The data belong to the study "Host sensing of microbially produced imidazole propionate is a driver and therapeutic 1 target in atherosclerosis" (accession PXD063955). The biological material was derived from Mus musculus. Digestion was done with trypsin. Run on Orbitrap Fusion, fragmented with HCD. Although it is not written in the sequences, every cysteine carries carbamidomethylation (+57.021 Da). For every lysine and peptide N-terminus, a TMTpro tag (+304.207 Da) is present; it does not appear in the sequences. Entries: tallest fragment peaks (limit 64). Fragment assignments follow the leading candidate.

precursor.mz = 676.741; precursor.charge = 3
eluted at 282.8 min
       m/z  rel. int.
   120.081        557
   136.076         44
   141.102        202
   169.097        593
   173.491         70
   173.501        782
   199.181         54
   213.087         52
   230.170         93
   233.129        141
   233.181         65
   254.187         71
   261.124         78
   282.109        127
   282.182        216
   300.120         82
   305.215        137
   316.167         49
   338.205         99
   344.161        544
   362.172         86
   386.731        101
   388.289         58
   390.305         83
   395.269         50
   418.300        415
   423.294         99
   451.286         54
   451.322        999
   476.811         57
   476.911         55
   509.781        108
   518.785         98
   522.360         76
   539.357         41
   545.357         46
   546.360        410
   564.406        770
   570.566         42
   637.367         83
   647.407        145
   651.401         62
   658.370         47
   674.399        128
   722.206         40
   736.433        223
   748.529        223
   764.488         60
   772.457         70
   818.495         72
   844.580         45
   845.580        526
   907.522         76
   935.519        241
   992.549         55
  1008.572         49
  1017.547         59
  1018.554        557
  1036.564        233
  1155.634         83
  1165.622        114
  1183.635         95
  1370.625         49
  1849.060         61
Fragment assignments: 120.081 -> immonium F, 136.076 -> immonium Y, 141.102 -> internal PA-CO, 169.097 -> internal PA, 233.129 -> internal PY-CO, 261.124 -> internal PY, 282.182 -> internal PAI, 305.215 -> cleaved tag, 316.167 -> internal FPA, 344.161 -> internal PYT-H2O, 362.172 -> internal PYT, 390.305 -> a1+, 395.269 -> internal PAIL, 418.300 -> b1+, 423.294 -> y5++, 451.322 -> y1+, 546.360 -> b2+, 564.406 -> y2+, 647.407 -> a3+, 658.370 -> b3-NH3+, 748.529 -> y4+, 772.457 -> b4+, 845.580 -> y5+, 907.522 -> a5+, 935.519 -> b5+, 1008.572 -> a6+, 1018.554 -> b6-H2O+, 1036.564 -> b6+, 1155.634 -> a7+, 1165.622 -> b7-H2O+, 1183.635 -> b7+
Proposed sequence: IQEPYTFPAILK (secure, 99%)
Calculated mass: 2027.1952 Da; Intensity explained: 71%; Backbone bonds with an ion: 9 of 11; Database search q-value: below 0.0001; From protein: N-acetylglucosamine-6-sulfatase (Gns, Q8BFR4); Location: 118-129; Precursor neutral mass: 2027.201 Da; Residues whose order the peaks leave open: E3-P4, A9-I10